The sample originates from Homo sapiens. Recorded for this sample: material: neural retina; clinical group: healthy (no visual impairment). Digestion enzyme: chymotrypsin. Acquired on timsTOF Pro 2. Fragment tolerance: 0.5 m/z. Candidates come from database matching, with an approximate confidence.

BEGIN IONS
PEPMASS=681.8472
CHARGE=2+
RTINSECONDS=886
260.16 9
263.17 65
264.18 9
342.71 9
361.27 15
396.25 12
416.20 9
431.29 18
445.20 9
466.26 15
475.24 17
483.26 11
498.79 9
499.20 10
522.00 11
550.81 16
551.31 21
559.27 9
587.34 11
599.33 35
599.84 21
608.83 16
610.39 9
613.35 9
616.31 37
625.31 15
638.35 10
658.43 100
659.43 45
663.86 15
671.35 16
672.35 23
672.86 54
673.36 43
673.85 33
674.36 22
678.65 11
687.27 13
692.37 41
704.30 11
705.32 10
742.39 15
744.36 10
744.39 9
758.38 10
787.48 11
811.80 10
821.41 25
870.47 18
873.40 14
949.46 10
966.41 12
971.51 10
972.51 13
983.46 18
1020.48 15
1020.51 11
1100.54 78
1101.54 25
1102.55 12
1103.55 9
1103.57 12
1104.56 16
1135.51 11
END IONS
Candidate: KVDAQEAKTEPF (99%)
Modifications: none; Elemental formula: C60H95N15O21; Error: -2.1 ppm; Share of listed intensity explained: 36%; Cleavages seen: 10 of 11; From protein: A-kinase anchor protein 12 (AKAP12, Q02952); Protein positions: 1095-1106; Neutral mass: 1361.680 Da; Residues whose order the peaks leave open: K1-V2
Labelled peaks: 263.17 -> y2, 396.25 -> b4-H2O, 475.24 -> y4-H2O or y8²⁺, 599.33 -> b11²⁺, 671.35 -> b6, 672.86 -> precursor-H2O²⁺, 692.37 -> y6, 742.39 -> b7, 821.41 -> y7, 870.47 -> b8, 949.46 -> y8, 971.51 -> b9, 1020.48 -> y9, 1100.54 -> b10, 1101.54 -> b10 iso1, 1135.51 -> y10